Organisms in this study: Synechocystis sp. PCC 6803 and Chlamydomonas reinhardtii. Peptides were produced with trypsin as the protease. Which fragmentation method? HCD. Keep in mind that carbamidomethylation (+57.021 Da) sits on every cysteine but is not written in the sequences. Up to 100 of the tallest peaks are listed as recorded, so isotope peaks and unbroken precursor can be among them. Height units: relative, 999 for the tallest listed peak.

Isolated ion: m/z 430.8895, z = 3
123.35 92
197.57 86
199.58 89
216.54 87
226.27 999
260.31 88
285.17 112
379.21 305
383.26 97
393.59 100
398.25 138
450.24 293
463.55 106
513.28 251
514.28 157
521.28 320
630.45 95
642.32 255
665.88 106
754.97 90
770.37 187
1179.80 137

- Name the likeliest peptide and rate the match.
  RQLDEQAAGFR
Est. probability: 99%

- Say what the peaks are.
  521.28 y5 | 379.21 y3 | 450.24 y4 | 642.32 b5 | 513.28 b4 | 770.37 b6 | 514.28 b4 isotope | 398.25 b3 | 285.17 b2

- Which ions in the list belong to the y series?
  y3, y4 and y5.

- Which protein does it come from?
  Uncharacterized protein (CHLRE_18g749797v5, A0A2K3CNK3, Chlamydomonas reinhardtii), residues 324 to 334.

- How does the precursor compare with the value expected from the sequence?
  The m/z should be 430.8898 in theory, so the error is -0.8 ppm.

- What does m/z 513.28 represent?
  Ion: b4. m/z: 513.28. Corresponds to the first 4 residues (RQLD), charge 1+.